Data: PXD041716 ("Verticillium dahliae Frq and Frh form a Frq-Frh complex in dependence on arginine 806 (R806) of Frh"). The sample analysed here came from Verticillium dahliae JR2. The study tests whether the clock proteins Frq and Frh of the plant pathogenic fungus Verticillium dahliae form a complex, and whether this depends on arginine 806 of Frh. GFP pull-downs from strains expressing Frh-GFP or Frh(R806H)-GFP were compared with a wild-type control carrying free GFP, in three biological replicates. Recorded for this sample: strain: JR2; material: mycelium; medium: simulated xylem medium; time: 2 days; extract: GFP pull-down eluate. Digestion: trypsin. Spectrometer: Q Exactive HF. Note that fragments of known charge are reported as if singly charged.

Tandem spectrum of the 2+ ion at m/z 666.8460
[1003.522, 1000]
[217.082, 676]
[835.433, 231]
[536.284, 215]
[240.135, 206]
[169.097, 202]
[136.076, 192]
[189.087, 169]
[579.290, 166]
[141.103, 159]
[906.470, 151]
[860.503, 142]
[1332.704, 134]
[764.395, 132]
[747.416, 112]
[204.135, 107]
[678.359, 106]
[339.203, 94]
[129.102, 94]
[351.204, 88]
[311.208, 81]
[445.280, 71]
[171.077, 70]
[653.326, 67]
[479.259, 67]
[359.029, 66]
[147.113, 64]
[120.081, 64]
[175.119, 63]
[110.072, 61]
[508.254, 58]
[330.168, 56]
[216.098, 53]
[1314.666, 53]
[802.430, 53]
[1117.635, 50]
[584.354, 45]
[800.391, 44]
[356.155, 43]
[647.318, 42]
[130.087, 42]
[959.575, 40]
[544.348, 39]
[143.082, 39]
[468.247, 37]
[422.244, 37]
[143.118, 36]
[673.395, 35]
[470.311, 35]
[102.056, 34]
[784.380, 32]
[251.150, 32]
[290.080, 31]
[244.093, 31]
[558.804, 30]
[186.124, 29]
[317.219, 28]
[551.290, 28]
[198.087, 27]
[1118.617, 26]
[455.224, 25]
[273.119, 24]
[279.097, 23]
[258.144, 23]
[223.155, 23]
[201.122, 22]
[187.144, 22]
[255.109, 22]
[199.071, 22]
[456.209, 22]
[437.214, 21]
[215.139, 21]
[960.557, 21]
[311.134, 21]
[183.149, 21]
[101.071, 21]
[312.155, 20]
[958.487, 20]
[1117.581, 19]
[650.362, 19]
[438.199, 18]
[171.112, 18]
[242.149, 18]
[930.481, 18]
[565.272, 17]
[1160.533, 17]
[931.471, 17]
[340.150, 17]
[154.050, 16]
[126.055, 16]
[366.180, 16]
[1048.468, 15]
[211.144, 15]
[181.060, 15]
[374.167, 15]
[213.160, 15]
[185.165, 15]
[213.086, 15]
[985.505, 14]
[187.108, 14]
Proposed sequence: unidentified
Precursor neutral mass: 1331.677 Da